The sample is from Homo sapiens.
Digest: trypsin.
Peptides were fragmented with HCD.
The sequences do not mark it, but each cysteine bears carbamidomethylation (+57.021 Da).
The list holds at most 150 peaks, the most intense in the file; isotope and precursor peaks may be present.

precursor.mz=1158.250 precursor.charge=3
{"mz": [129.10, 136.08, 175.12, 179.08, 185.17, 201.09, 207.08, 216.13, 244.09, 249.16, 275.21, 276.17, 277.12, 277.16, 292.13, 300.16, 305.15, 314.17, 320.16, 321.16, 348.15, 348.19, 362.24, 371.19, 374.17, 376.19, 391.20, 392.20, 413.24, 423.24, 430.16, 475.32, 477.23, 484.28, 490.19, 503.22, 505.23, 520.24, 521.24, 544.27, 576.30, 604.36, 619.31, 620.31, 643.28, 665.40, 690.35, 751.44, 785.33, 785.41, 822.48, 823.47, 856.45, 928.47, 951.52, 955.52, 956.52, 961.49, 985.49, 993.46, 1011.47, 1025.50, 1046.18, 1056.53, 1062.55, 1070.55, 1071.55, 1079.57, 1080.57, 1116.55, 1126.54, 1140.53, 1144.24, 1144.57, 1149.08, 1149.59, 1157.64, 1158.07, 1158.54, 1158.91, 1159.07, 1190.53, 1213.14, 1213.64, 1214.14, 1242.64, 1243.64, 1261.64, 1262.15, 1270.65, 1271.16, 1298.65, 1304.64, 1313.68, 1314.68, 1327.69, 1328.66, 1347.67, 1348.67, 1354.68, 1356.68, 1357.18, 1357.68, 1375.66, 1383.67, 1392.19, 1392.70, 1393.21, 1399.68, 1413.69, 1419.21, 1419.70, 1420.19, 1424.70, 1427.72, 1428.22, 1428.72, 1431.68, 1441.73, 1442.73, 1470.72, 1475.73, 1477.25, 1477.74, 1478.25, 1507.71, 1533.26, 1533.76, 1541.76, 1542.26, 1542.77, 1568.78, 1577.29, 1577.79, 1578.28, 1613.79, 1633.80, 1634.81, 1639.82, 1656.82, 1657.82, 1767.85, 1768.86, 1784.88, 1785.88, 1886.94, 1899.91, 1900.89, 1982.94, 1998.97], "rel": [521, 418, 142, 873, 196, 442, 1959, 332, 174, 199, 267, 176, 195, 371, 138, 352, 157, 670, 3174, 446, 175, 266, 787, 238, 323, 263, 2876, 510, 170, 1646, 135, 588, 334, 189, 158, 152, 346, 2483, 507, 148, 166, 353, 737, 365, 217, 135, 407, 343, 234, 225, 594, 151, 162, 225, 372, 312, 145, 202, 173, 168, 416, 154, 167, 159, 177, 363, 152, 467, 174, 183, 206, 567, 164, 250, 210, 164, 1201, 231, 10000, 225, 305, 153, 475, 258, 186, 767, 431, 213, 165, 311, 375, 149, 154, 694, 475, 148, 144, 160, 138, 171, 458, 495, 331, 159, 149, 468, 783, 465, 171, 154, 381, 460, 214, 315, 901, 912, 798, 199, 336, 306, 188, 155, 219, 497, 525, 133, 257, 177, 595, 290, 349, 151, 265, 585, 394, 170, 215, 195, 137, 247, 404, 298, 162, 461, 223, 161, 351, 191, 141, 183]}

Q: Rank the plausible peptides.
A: {"[+43.0058]-YLAEVAAGDDKKGIVDQSQQAYQEAFEISKK": "near certain"}

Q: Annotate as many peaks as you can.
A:
m/z 129.10: y(1)-H2O+
m/z 136.08: Imm-Y
m/z 179.08: a(1)+
m/z 201.09: int AE
m/z 207.08: b(1)+
m/z 216.13: int SK
m/z 244.09: int DQ
m/z 275.21: y(2)+
m/z 277.12: int FE
m/z 292.13: int YQ
m/z 300.16: int AEV
m/z 314.17: int LAE
m/z 320.16: b(2)+
m/z 321.16: b(2)+ iso1
m/z 348.15: int EAF
m/z 362.24: y(3)+
m/z 371.19: int AEVA
m/z 391.20: b(3)+
m/z 392.20: b(3)+ iso1
m/z 413.24: int LAEV
m/z 475.32: y(4)+
m/z 477.23: int FEIS
m/z 520.24: b(4)+
m/z 521.24: b(4)+ iso1
m/z 604.36: y(5)+
m/z 619.31: b(5)+
m/z 620.31: b(5)+ iso1
m/z 690.35: b(6)+
m/z 751.44: y(6)+
m/z 822.48: y(7)+
m/z 823.47: y(7)+ iso1
m/z 951.52: y(8)+
m/z 1056.53: y(18)++
m/z 1062.55: y(9)-NH3+
m/z 1079.57: y(9)+
m/z 1080.57: y(9)+ iso1
m/z 1149.08: y(20)++
m/z 1149.59: y(20)++ iso1
m/z 1213.14: y(21)++
m/z 1213.64: y(21)++ iso1
m/z 1214.14: y(21)++ iso2
m/z 1242.64: y(10)+
m/z 1243.64: y(10)+ iso1
m/z 1261.64: y(22)-H2O++
m/z 1262.15: y(22)-H2O++ iso1
m/z 1270.65: y(22)++
m/z 1271.16: y(22)++ iso1
m/z 1304.64: b(12)+
m/z 1313.68: y(11)+
m/z 1314.68: y(11)+ iso1
m/z 1347.67: y(24)-H2O++
m/z 1356.68: y(24)++
m/z 1357.18: y(24)++ iso1
m/z 1357.68: y(24)++ iso2
m/z 1383.67: y(25)-NH3++
m/z 1392.19: y(25)++
m/z 1419.21: y(26)-NH3++
m/z 1424.70: y(12)-NH3+
m/z 1427.72: y(26)++
m/z 1428.22: y(26)++ iso1
m/z 1428.72: y(26)++ iso2
m/z 1441.73: y(12)+
m/z 1442.73: y(12)+ iso1
m/z 1477.25: y(27)++
m/z 1477.74: y(27)++ iso1
m/z 1478.25: y(27)++ iso2
m/z 1533.26: y(28)-NH3++
m/z 1533.76: y(28)-NH3++ iso1
m/z 1541.76: y(28)++
m/z 1542.26: y(28)++ iso1
m/z 1542.77: y(28)++ iso2
m/z 1568.78: y(29)-NH3++
m/z 1577.29: y(29)++
m/z 1577.79: y(29)++ iso1
m/z 1578.28: y(29)++ iso2
m/z 1656.82: y(14)+
m/z 1657.82: y(14)+ iso1
m/z 1767.85: y(15)-NH3+
m/z 1768.86: y(15)-NH3+ iso1
m/z 1784.88: y(15)+
m/z 1785.88: y(15)+ iso1
m/z 1899.91: y(16)+
m/z 1998.97: y(17)+

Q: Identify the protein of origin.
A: 14-3-3 protein zeta/delta (YWHAZ, P63104), residues 128 to 158.

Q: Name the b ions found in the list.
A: b1, b2, b3, b4, b5, b6 and b12.

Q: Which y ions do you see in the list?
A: y2, y3, y4, y5, y6, y7, y8, y9, y10, y11, y12, y14, y15, y16, y17, y18, y20, y21, y22, y24, y25, y26, y27, y28 and y29.